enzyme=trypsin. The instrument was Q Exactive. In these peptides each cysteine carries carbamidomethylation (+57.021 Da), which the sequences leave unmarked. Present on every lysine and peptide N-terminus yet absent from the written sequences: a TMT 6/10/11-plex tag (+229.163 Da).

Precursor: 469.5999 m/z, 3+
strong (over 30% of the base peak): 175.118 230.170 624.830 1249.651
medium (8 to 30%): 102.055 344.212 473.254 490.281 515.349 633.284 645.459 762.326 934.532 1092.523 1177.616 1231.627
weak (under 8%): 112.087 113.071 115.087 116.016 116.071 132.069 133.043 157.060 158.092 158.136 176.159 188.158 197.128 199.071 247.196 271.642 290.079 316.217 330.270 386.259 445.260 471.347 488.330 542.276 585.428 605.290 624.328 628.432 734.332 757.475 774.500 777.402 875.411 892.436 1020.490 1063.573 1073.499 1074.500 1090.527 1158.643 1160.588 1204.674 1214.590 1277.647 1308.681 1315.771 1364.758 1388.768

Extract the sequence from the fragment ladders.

Precursor m/z 469.5999, charge 3+, neutral mass 1405.778 Da.

From a start of water plus a proton (19.018), the y ions read from the C-terminal end:
y1 175.118: +156.100 = R
y3 645.459: +470.341 = maybe K(+229.16) + L/I; order not shown
y4 774.500: +129.041 = E
y5 934.532: +160.032 = C(+57.02)
y6 1063.573: +129.041 = E
Spacing between the final y ion and MH+: 343.21 = N with the terminal +229.16

Stepping through the b ions from the N-terminus, beginning from a proton (1.007):
b1 344.212: +343.205 = N with the terminal +229.16
b2 473.254: +129.042 = E
b3 633.284: +160.030 = C(+57.02)
b4 762.326: +129.042 = E
b5 875.411: +113.085 = L/I
Whole peptide (MH+, less water) minus the last b ion: 513.36 = maybe K(+229.16) + R; order not shown

The complement of y 175.118 lies 357.26 from b 875.411: K(+229.16)

The match is NECELKR (calculated mass 1405.775 Da). Telling L from I takes more than these masses.

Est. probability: 99%
What each peak is:
175.118,y1
230.170,intact tag
473.254,b2
762.326,b4
645.459,y3
934.532,y5
515.349,y2-NH3
102.055,immonium E
633.284,b3
344.212,b1
112.087,immonium R-NH3
158.092,y1-NH3
133.043,immonium C(cam)
628.432,y3-NH3
734.332,a4
1063.573,y6
445.260,a2
875.411,b5
757.475,y4-NH3
605.290,a3
316.217,a1
774.500,y4